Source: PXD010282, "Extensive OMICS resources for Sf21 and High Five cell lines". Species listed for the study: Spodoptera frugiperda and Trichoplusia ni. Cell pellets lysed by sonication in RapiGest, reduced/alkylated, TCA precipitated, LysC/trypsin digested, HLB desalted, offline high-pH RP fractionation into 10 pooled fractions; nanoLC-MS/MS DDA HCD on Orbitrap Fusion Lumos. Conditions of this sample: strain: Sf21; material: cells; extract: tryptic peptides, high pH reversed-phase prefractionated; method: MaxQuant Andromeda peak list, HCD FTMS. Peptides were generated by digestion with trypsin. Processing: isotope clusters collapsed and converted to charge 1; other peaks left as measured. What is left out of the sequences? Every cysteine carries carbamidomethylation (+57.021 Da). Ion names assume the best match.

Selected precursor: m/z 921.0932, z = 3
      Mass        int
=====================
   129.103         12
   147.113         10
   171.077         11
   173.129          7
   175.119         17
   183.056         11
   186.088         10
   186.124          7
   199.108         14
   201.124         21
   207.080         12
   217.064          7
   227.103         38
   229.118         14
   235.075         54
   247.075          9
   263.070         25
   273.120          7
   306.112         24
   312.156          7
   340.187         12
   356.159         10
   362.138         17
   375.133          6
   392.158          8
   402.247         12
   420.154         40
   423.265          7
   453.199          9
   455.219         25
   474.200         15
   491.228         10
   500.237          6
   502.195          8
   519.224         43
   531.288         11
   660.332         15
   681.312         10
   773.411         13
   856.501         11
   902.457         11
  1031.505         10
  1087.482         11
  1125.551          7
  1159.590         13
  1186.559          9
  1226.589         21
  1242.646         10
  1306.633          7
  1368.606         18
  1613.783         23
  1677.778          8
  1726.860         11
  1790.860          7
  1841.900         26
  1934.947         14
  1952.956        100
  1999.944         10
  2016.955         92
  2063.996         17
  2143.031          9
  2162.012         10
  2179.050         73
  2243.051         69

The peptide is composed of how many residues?
It contains 23 residues.

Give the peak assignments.
1952.956 = y16-CH4SO; 2016.955 = y16; 2179.050 = y18-CH4SO; 2243.051 = y18; 235.075 = b2; 519.224 = b5; 420.154 = b4; 227.103 = internal-PE; 306.112 = b3; 1613.783 = y13-CH4SO; 201.124 = internal-ID-CO; 175.119 = y1; 660.332 = y5; 199.108 = internal-PE-CO; 229.118 = internal-ID; 773.411 = y6; 1159.590 = y9; 402.247 = y3; 340.187 = internal-PEI; 207.080 = a2; 531.288 = y4; 171.077 = b2-CH4SO; 1726.860 = y14-CH4SO; 902.457 = y7; 186.088 = internal-AN; 356.159 = b4-CH4SO; 681.312 = internal-PEPEID; 1031.505 = y8; 491.228 = a5; 1999.944 = y16-NH3; 453.199 = internal-PEPE; 1677.778 = y13; 502.195 = b5-NH3; 392.158 = a4; 217.064 = b2-H2O; 1306.633 = y10; 273.120 = internal-SAN; 1790.860 = y14

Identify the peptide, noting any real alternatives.
M[+15.9949]SANVPEPEIDQQM[+15.9949]KEEIEELNR (0.99)

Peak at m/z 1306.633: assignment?
You are looking at y10 at m/z 1306.633, which corresponds to the last 10 residues (MKEEIEELNR), charge 1+.

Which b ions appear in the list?
b2, b3, b4 and b5.